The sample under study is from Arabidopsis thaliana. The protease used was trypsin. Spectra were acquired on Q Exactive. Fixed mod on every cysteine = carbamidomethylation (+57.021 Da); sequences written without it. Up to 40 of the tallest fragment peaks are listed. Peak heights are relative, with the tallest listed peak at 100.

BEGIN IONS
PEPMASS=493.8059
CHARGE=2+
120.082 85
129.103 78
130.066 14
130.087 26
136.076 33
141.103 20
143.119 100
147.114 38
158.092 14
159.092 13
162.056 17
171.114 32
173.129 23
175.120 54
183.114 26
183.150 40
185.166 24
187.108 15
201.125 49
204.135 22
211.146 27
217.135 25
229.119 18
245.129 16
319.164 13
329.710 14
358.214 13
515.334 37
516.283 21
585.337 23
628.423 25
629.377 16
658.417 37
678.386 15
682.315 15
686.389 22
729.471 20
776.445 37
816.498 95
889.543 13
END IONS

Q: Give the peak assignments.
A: y1 +R = 175.120, y4 +NLI = 515.334, y5 +I = 628.423, y6 +T = 729.471, y7 +S = 816.498, b2 +GI = 171.114, y1-NH3 = 158.092, a2 = 143.119

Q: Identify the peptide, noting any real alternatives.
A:
- GISTINLIR [99%]

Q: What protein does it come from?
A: Enoyl-[acyl-carrier-protein] reductase, mitochondrial (At3g45770, Q8LCU7), residues 210 to 218; number of other genes with the same peptide: 1.